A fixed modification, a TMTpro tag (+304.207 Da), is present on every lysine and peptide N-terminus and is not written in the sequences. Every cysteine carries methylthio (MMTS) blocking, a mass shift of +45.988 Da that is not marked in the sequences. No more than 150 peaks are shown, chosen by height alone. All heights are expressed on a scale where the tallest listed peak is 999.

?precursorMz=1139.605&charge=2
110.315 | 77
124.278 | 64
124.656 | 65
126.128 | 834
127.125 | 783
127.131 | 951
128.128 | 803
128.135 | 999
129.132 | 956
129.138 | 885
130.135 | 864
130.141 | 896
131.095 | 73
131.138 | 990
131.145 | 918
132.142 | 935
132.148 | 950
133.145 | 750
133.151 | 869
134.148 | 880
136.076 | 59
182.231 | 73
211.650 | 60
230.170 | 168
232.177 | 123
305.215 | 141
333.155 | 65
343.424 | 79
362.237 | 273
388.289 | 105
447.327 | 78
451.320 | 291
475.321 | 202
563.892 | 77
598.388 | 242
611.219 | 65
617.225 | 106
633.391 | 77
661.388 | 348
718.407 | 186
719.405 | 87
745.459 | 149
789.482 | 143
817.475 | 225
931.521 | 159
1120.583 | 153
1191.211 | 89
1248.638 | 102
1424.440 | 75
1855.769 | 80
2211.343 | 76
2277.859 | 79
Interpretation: GLGEGVSTDQVGEFFK, secure, 99%
Cleavages seen: 11 of 15; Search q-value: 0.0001; From protein: TATA-binding protein-associated factor 2N (TAF15, Q92804); Location: 240-255; Taxon: Homo sapiens; Measured neutral mass: 2277.195 Da; Residues whose order the peaks leave open: G3-E4, S7-D9, G12-E13
Labelled peaks: 126.128 reporter, 127.125 reporter, 127.131 reporter, 128.128 reporter, 128.135 reporter, 129.132 reporter, 129.138 reporter, 130.135 reporter, 130.141 reporter, 131.138 reporter, 131.145 reporter, 132.142 reporter, 132.148 reporter, 133.145 reporter, 133.151 reporter, 134.148 reporter, 305.215 intact tag, 362.237 b1, 447.327 a2, 451.320 y1, 475.321 b2, 598.388 y2, 633.391 a4, 661.388 b4, 718.407 b5, 719.405 b5 13C, 745.459 y3, 789.482 a6, 817.475 b6, 931.521 y5, 1120.583 b9, 1248.638 b10

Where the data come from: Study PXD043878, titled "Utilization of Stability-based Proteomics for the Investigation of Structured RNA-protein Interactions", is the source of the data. This one is from Homo sapiens. Conditions of this sample: strain: LNCaP; material: nuclear lysate. Proteins were digested with trypsin. Mass spectrometer: Orbitrap Exploris 480. Fragmentation method: HCD.